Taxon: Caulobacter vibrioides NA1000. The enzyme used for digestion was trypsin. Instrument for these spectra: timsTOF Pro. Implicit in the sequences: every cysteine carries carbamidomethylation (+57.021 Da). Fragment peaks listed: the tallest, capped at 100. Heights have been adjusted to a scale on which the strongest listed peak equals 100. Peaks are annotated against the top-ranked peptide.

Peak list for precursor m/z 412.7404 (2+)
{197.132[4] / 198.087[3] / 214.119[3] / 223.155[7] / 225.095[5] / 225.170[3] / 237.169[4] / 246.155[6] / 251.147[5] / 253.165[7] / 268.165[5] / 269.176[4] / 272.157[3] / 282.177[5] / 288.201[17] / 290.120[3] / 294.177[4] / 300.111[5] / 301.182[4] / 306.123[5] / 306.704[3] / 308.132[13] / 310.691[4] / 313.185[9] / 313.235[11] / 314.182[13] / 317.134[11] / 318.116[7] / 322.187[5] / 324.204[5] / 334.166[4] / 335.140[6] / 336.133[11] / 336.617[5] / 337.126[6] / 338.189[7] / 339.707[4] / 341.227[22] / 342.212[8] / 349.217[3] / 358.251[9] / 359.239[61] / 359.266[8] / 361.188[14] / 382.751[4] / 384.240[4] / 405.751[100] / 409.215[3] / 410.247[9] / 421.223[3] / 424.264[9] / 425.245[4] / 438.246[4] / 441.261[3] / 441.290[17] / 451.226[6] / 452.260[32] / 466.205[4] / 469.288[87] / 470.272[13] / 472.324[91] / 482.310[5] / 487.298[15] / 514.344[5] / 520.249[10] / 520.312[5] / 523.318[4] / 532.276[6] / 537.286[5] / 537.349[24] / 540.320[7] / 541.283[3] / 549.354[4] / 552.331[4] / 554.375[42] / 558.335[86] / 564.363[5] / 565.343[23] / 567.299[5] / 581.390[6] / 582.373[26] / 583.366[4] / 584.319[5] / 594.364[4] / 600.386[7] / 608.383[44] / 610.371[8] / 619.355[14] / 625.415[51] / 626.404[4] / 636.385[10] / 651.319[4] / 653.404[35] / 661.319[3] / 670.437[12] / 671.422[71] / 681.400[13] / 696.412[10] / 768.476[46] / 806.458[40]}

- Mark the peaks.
  288.201	y(2)+ +IR
359.239	y(3)+ +A
472.324	y(4)+ +L
696.412	y(6)+ +SH
341.227	y(3)-H2O+
342.212	y(3)-NH3+
339.707	y(6)-H2O++
198.087	b(2)-H2O+
335.140	b(3)-H2O+
336.133	b(3)-NH3+
520.249	b(5)-NH3+

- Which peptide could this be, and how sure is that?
  QSHLAIR
Chance of being right: 95%

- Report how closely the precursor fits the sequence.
  Calculation gives m/z 412.7405, hence an error of -0.2 ppm.

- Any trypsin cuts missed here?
  None present.

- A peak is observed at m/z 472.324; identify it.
  What appears at m/z 472.324 is y(4)+, namely the last 4 residues (LAIR), charge 1+.